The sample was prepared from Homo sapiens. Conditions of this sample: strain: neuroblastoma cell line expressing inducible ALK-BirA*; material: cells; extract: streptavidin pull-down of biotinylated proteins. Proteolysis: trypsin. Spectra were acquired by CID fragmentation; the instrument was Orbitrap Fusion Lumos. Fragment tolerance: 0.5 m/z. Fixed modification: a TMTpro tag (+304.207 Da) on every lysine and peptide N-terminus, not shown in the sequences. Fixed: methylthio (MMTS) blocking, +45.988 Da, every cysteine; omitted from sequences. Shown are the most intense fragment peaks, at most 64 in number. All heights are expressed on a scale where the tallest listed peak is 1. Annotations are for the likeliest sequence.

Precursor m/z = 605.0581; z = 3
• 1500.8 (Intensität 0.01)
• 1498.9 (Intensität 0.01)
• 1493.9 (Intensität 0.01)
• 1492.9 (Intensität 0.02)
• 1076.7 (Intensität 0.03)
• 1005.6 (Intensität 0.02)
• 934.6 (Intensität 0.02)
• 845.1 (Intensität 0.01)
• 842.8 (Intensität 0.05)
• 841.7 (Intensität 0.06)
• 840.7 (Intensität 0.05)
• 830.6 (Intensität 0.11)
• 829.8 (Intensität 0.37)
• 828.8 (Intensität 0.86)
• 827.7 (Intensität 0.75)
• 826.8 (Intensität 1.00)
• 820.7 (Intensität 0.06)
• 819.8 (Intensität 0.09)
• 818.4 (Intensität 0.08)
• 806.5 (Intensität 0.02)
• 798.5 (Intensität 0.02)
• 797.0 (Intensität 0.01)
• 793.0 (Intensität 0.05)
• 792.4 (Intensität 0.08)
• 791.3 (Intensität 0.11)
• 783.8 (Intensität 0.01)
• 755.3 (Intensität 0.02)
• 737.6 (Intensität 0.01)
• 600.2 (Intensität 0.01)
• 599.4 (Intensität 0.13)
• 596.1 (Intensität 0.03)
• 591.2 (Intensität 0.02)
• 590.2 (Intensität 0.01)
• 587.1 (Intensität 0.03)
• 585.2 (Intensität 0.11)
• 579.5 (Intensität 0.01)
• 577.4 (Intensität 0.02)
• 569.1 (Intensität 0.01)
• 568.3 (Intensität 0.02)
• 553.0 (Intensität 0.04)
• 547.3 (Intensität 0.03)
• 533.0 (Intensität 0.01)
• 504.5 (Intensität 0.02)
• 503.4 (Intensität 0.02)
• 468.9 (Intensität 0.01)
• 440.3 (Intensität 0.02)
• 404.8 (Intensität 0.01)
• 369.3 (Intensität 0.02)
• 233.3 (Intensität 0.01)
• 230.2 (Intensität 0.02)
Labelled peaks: 806.5 (y5), 934.6 (y7 +GA), 1076.7 (y9 +AA), 568.3 (b7²⁺), 819.8 (b9²⁺ +AK), 547.3 (b9³⁺), 599.4 (p-H2O³⁺)
Candidate: KAAGAGAAKR
ID confidence: 90%
Close rivals: none close
Monoisotopic mass: 1812.1515 Da
Precursor error: +0.5 ppm
Share of listed intensity explained: 7%
Bonds covered: 5 of 9
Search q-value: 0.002
Source protein: Histone H1.5 (H1-5, P16401)
Organism: Homo sapiens
Stretches of unproven order: G4-A5, G6-A7, A8-K9